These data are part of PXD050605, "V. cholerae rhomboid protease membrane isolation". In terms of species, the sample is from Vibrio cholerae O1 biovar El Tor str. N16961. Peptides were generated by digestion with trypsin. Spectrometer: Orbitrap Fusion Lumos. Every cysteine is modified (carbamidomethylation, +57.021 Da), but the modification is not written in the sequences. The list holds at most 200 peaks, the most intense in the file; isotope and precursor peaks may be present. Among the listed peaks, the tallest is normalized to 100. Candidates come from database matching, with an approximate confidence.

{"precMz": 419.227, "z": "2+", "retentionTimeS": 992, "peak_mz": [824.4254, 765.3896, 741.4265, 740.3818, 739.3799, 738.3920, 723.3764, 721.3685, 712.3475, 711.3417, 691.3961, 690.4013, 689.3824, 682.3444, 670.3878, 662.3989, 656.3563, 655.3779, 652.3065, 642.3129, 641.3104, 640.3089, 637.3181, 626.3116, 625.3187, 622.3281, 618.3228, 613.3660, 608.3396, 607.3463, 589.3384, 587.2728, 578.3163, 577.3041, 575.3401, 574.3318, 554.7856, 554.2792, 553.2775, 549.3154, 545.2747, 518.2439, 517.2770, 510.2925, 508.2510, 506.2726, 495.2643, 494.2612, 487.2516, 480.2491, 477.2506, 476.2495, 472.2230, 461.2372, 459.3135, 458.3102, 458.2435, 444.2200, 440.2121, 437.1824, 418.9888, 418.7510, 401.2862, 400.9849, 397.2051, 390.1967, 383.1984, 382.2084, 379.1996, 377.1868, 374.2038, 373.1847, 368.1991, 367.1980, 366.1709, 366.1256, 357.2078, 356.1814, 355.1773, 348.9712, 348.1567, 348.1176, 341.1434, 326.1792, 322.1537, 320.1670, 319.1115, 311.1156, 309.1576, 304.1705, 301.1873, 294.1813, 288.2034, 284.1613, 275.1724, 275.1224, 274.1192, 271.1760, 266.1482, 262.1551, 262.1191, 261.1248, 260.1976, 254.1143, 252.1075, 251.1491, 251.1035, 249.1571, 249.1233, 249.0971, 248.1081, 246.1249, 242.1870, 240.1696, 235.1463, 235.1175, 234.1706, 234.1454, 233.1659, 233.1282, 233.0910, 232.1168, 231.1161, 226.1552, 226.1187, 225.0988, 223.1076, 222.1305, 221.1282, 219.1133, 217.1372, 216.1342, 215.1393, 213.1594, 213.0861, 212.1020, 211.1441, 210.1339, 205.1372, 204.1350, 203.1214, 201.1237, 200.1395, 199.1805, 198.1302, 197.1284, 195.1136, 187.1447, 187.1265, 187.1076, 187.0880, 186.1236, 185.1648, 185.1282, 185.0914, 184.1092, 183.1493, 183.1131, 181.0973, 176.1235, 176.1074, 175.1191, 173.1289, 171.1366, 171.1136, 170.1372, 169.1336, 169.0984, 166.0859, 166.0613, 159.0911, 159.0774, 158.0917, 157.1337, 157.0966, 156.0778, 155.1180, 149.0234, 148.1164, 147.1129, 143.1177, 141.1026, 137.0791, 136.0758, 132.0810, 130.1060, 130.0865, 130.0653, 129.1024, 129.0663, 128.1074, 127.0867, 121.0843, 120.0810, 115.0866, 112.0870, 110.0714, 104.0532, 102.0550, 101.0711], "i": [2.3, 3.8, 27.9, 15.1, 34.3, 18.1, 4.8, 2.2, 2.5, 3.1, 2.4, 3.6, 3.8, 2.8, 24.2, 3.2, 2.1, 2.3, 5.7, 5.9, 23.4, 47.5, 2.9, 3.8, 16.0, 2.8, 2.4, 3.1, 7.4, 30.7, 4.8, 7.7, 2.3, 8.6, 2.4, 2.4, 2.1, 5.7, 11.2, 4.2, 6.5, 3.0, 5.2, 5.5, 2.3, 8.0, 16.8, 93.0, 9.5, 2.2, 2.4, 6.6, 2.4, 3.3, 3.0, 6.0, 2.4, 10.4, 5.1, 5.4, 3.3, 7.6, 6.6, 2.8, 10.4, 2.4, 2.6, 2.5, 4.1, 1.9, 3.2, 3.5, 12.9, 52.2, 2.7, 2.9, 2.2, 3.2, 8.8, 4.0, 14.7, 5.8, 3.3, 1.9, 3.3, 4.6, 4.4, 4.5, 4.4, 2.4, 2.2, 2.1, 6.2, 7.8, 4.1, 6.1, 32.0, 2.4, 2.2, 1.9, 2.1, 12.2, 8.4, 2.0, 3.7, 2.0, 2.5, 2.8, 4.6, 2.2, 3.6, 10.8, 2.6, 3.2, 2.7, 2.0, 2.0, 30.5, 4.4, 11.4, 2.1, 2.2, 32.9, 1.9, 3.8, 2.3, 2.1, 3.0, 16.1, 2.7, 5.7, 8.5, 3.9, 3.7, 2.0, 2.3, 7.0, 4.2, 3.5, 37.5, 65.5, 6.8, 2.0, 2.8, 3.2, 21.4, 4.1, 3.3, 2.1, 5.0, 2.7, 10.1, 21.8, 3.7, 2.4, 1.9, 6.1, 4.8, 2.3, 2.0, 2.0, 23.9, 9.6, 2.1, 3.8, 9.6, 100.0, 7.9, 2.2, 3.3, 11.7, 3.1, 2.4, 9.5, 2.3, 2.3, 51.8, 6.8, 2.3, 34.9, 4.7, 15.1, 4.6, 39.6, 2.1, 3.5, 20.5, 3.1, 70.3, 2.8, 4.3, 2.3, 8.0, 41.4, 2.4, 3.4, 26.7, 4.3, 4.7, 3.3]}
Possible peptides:
#1 VMIPYSK | 90%
Elemental formula: C39H64N8O10S | Share of listed intensity explained: 29% | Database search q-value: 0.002
What each peak is:
  147.1129 y1 +K
  234.1454 y2 +S
  397.2051 y3 +Y
  494.2612 y4 +P
  607.3463 y5 +I
  738.3920 y6 +M
  231.1161 b2 +VM
  129.1024 y1-H2O
  130.0865 y1-NH3
  216.1342 y2-H2O
  379.1996 y3-H2O
  476.2495 y4-H2O
  589.3384 y5-H2O
  203.1214 a2
  348.1567 int(PYS)
  461.2372 int(IPYS)
  104.0532 immonium M
  136.0758 immonium Y
  130.1060 y1-H2O iso1
  137.0791 immonium Y iso1
  148.1164 y1 iso1
  232.1168 b2 iso1
  235.1463 y2 iso1
  477.2506 y4-H2O iso1
  495.2643 y4 iso1